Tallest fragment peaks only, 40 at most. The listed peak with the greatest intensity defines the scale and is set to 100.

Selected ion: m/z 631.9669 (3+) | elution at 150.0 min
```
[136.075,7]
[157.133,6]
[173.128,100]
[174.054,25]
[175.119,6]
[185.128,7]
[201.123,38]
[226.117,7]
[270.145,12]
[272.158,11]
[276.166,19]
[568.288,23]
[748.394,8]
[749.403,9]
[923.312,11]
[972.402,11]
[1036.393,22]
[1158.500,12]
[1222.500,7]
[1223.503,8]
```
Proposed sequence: SIALSSISVLC[Methylthio]EDAHM[Oxidation]R
Assignment confidence: 0.90
Lower-ranked matches: none close
PTMs: methylthio (MMTS) blocking on C11 and oxidation on M16
Mass error: -0.3 ppm
Intensity explained: 68%
Cleavages seen: 6 of 16
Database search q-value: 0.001
From protein: Synchronized import protein 1 (SYO1, Q07395)
Order not fixed by the main ion series: S1-I2, L4-I7, S8-V9, C11-M16
Peak annotations: 175.119 y_1 | 923.312 y_7 | 1036.393 y_8 | 1222.500 y_10 | 201.123 b_2 | 272.158 b_3 | 972.402 y_8-CH4SO | 1158.500 y_10-CH4SO | 173.128 a_2 | 157.133 internal IA-CO | 185.128 internal IA | 1223.503 y_10 isotope

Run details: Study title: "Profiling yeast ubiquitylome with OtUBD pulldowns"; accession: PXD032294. Origin (species): Saccharomyces cerevisiae. Experimental condition: material: whole cell lysate, affinity pulldown eluate; medium: YPD; time: mid-exponential phase. enzyme=trypsin. The experiment used Q Exactive as its mass spectrometer.